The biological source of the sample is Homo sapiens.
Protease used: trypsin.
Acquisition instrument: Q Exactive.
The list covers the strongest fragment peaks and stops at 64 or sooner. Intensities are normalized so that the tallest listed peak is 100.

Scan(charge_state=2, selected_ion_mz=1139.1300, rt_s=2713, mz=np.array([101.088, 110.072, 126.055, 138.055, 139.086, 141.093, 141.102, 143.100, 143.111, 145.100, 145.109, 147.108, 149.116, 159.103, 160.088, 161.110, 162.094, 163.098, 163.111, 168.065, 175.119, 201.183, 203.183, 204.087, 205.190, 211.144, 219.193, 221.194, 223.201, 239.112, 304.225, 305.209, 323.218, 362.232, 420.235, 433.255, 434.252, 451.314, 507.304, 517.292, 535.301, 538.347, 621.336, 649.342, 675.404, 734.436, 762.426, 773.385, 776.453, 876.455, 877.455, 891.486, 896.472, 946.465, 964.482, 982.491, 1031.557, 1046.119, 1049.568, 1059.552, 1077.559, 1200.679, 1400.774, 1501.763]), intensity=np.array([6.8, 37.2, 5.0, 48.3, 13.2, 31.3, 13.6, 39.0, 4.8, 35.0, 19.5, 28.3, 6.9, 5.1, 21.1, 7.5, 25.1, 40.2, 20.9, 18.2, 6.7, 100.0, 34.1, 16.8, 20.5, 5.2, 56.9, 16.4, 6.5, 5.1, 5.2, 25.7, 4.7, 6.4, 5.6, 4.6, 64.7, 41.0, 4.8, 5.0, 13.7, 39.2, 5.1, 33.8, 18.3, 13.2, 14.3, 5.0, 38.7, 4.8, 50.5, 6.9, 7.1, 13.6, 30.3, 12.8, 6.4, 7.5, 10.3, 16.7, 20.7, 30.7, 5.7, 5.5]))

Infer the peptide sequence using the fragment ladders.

Since the precursor at m/z 1139.1300 has charge 2+, its neutral mass is 2276.245 Da.

The y series goes from the C-terminus, and its starting value is water plus a proton (19.018):
y1 451.314: +432.296 = K(+304.21)
y2 538.347: +87.033 = S
y3 675.404: +137.057 = H
y4 776.453: +101.049 = T
y5 891.486: +115.033 = D
y? 1200.679: +309.193 = a stretch of undetermined residues
From the end of the y ladder to the whole peptide (MH+): 1076.57 = a stretch of undetermined residues

b series, reading in from the N-terminus, initial value a proton (1.007):
b1 434.252: +433.245 = E with the terminal +304.21
b2 535.301: +101.049 = T
b3 649.342: +114.041 = N
b4 762.426: +113.084 = L/I
b5 877.455: +115.029 = D
b6 964.482: +87.027 = S
b7 1077.559: +113.077 = L/I

From these steps alone: (itraq8)-ETNLDSL<309.193>DTHSK(itraq8). I and L are not distinguished.

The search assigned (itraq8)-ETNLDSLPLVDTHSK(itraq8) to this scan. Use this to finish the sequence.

309.193: PLV, 309.205 by calculation
Its calculated mass is 2276.247 Da, and the precursor gives 2276.245.

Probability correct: 99%
Annotation:
110.072	imm H
305.209	tag ion
434.252	b1
451.314	y1
507.304	a2
517.292	b2-H2O
535.301	b2
538.347	y2
649.342	b3
675.404	y3
734.436	a4
762.426	b4
776.453	y4
877.455	b5
891.486	y5
946.465	b6-H2O
964.482	b6
1049.568	a7
1059.552	b7-H2O
1077.559	b7
1200.679	y8